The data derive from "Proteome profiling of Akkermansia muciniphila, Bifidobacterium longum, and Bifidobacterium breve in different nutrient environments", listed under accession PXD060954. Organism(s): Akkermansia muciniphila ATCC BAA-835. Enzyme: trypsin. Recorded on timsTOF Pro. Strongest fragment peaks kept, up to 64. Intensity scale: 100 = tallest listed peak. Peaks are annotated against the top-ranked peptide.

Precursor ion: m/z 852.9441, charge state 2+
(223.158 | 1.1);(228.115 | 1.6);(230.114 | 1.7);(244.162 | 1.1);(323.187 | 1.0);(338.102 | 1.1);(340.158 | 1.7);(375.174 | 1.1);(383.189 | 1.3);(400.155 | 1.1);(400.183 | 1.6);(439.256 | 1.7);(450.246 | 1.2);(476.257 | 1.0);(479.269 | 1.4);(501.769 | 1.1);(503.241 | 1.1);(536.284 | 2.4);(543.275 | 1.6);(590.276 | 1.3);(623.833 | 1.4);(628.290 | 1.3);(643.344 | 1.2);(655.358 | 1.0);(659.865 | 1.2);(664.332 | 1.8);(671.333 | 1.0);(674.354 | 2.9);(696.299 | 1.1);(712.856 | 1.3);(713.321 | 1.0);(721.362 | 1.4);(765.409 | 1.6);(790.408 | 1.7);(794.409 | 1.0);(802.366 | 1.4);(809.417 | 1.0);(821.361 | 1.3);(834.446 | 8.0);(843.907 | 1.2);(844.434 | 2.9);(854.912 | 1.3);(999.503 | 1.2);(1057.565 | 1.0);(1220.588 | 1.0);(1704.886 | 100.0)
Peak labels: 244.162 (y2) | 590.276 (y4) | 536.284 (b5) | 664.332 (b6) | 721.362 (b7) | 834.446 (b8) | 501.769 (b10^2+) | 844.434 (precursor-17^2+) | 1704.886 (precursor)
Ranked matches:
1. HGLIDQGLPALWC(+57.02)PK 90%
Modified residues: carbamidomethylation on C13; Formula: C78H121N21O20S; Explained intensity: 71%; Bond coverage: 7 of 14; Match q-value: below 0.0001; From protein: AMP-dependent synthetase and ligase (Amuc_1720, B2UMI2); Neutral mass: 1703.874 Da